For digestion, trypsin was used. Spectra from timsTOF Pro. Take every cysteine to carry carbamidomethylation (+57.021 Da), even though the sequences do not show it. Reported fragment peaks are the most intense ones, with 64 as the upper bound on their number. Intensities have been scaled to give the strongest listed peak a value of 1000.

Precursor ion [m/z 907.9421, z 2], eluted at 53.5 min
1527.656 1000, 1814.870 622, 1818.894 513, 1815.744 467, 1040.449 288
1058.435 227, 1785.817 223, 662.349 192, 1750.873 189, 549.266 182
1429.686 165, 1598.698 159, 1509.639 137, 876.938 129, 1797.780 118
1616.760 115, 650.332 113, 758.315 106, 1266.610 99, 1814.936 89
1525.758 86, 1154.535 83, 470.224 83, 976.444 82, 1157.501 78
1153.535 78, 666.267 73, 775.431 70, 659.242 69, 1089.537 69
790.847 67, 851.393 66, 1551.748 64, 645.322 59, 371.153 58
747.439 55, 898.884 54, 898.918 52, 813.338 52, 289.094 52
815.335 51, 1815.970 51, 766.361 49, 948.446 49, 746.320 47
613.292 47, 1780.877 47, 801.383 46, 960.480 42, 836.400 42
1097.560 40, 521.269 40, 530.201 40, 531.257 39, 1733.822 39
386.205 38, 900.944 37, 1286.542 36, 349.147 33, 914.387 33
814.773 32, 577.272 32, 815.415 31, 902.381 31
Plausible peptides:
- ISGQYLIM[+15.9949]GADSM[+15.9949]QIR, probability 0.99
Modified residues: oxidation on M8 and oxidation on M13; Molecular formula: C76H127N21O26S2; Monoisotopic mass: 1813.8703 Da; Precursor mass error: -0.3 ppm; Intensity explained: 45%; Cleavages seen: 8 of 15; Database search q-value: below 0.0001; Neutral mass: 1813.870 Da; Residues whose order the peaks leave open: S2-Q4, M8-G9, A10-D11, S12-Q14, I15-R16
Fragment assignments: b4+ (386.205); a5+ (521.269); b5-H2O+ (531.257); b5+ (549.266); y10++ (577.272); b6-NH3+ (645.322); y5+ (650.332); b6+ (662.349); a7+ (747.439); b7+ (775.431); y7+ (836.400); y15++ (851.393); y9+ (1040.449); y10-CH4SO+ (1089.537); y10+ (1153.535); y10+ isotope (1154.535); y11+ (1266.610); y12+ (1429.686); b14+ (1527.656); parent+ (1814.870)